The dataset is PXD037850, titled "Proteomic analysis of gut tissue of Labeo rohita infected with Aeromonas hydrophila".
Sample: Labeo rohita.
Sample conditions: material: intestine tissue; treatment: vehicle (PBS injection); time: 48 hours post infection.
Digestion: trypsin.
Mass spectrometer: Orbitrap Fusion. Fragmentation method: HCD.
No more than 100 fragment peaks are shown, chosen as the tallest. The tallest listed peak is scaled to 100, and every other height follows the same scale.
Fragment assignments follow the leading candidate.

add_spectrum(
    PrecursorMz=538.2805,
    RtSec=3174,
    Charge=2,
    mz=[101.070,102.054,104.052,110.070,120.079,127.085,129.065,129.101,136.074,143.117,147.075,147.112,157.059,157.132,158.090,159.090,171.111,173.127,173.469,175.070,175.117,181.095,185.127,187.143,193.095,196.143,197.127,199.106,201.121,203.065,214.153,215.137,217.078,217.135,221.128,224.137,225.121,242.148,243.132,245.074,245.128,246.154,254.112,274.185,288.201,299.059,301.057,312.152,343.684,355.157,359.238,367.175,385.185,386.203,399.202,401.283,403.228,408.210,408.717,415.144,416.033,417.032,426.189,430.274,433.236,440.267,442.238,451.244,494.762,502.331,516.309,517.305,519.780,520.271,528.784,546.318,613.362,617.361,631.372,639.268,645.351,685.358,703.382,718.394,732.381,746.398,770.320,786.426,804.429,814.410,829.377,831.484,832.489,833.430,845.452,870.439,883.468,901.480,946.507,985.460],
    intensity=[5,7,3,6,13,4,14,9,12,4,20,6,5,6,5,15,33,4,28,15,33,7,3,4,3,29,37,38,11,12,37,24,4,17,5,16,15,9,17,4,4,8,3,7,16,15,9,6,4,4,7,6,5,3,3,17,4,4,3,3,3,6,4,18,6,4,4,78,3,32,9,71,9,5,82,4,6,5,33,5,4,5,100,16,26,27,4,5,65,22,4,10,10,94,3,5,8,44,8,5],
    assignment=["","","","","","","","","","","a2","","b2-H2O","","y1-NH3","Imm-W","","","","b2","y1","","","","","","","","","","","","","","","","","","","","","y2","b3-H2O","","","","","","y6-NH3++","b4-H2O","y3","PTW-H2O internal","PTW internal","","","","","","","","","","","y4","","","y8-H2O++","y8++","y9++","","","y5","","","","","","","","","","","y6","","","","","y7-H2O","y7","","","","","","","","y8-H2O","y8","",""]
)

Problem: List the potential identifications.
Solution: SSPTWSALAR
Conf.: 99%
Probable co-eluting peptide: LELTAIQASK (2+), giving y1 147.11, b2 243.13, y4 433.24, y5 546.32, y6 617.36, y8 831.48